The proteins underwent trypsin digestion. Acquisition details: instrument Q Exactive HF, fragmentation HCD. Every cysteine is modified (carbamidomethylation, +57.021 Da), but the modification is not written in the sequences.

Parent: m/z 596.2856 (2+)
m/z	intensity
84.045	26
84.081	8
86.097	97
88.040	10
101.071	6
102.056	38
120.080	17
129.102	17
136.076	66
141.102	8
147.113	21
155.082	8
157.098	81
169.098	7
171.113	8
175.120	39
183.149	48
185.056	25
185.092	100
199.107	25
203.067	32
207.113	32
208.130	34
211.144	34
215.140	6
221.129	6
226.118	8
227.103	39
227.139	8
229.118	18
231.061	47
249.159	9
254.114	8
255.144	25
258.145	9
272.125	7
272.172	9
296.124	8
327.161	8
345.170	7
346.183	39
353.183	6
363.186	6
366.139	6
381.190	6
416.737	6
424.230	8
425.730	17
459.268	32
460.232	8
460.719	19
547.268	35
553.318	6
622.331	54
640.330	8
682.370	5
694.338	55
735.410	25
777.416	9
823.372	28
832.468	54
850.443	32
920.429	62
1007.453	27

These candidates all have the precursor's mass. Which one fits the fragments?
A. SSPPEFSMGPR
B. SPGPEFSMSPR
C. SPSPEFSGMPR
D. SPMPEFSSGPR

Answer: C (SPSPEFSGMPR). b and y ion matches: 9 for A, 4 for B, 11 for C and 4 for D.

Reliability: 99%
Labelled peaks:
ion	m/z
b2	185.092
a2	157.098
y8	920.429
y6	694.338
y1	175.120
Imm-E	102.056
y5	547.268
y7	823.372
y9	1007.453
Imm-E-H2O	84.045
y2-NH3	255.144
y8^2	460.719
Imm-F	120.080
y2	272.172
b3-H2O	254.114
y4	460.232
b3	272.125